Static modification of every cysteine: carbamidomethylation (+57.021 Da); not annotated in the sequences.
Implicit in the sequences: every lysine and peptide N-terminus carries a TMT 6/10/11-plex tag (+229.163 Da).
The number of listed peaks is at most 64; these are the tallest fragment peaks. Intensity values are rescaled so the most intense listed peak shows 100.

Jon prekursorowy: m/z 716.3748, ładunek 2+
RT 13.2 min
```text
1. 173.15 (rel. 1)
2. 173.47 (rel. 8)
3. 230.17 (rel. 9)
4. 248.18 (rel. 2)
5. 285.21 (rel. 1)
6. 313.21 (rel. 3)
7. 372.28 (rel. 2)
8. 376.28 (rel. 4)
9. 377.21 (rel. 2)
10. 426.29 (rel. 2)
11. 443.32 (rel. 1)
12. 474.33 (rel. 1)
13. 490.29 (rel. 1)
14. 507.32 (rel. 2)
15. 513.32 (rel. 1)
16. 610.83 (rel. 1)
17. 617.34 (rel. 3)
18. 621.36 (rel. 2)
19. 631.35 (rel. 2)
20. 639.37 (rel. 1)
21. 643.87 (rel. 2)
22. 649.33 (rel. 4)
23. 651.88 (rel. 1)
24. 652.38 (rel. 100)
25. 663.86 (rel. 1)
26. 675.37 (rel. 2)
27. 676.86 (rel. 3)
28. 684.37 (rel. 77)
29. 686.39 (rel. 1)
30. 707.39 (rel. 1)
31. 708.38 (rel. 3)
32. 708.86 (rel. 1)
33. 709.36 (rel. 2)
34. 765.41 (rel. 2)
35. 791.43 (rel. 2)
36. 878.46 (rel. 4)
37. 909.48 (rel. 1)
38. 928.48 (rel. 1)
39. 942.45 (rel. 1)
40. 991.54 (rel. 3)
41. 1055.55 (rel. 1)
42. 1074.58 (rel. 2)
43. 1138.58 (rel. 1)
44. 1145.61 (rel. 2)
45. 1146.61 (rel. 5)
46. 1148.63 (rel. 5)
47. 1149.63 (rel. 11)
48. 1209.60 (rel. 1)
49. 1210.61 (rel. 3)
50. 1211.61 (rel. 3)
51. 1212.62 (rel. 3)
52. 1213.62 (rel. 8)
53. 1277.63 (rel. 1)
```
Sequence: M[Oxidation]LSM[Oxidation]SNMK, 0.90
Theoretical neutral mass: 1430.7337 Da
Share of listed intensity explained: 37%
Organism: Chaetomium thermophilum
Observed mass: 1430.735 Da
Order not fixed by the main ion series: S3-M4
What each peak is:
```text
1. 173.15 (rel. 1) (?)
2. 173.47 (rel. 8) (?)
3. 230.17 (rel. 9) (intact tag)
4. 248.18 (rel. 2) (?)
5. 285.21 (rel. 1) (?)
6. 313.21 (rel. 3) (?)
7. 372.28 (rel. 2) (?)
8. 376.28 (rel. 4) (y1)
9. 377.21 (rel. 2) (b1)
10. 426.29 (rel. 2) (b2-CH4SO)
11. 443.32 (rel. 1) (?)
12. 474.33 (rel. 1) (?)
13. 490.29 (rel. 1) (b2)
14. 507.32 (rel. 2) (y2)
15. 513.32 (rel. 1) (b3-CH4SO)
16. 610.83 (rel. 1) (?)
17. 617.34 (rel. 3) (?)
18. 621.36 (rel. 2) (y3)
19. 631.35 (rel. 2) (?)
20. 639.37 (rel. 1) (?)
21. 643.87 (rel. 2) (?)
22. 649.33 (rel. 4) (?)
23. 651.88 (rel. 1) (?)
24. 652.38 (rel. 100) (?)
25. 663.86 (rel. 1) (?)
26. 675.37 (rel. 2) (?)
27. 676.86 (rel. 3) (?)
28. 684.37 (rel. 77) (precursor-CH4SO^2)
29. 686.39 (rel. 1) (?)
30. 707.39 (rel. 1) (?)
31. 708.38 (rel. 3) (y4)
32. 708.86 (rel. 1) (?)
33. 709.36 (rel. 2) (?)
34. 765.41 (rel. 2) (?)
35. 791.43 (rel. 2) (y5-CH4SO)
36. 878.46 (rel. 4) (y6-CH4SO)
37. 909.48 (rel. 1) (?)
38. 928.48 (rel. 1) (?)
39. 942.45 (rel. 1) (y6)
40. 991.54 (rel. 3) (y7-CH4SO)
41. 1055.55 (rel. 1) (y7)
42. 1074.58 (rel. 2) (?)
43. 1138.58 (rel. 1) (?)
44. 1145.61 (rel. 2) (?)
45. 1146.61 (rel. 5) (?)
46. 1148.63 (rel. 5) (?)
47. 1149.63 (rel. 11) (?)
48. 1209.60 (rel. 1) (?)
49. 1210.61 (rel. 3) (?)
50. 1211.61 (rel. 3) (?)
51. 1212.62 (rel. 3) (?)
52. 1213.62 (rel. 8) (?)
53. 1277.63 (rel. 1) (?)
```

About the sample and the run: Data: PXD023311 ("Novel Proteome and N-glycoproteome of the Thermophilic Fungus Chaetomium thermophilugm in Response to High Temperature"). Source organism: Thermochaetoides thermophila. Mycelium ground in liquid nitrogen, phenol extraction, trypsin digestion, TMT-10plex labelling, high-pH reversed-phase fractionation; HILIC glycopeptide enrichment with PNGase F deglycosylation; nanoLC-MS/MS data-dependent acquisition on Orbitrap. Recorded for this sample: strain: CGMCC 3.17990; material: mycelium; medium: CCM medium; time: 3 days growth; temperature: 30, 50 and 55 °C mixed in one TMT set; fraction: 15. Proteins were proteolysed with trypsin. Data were collected with HCD fragmentation on Q Exactive Plus.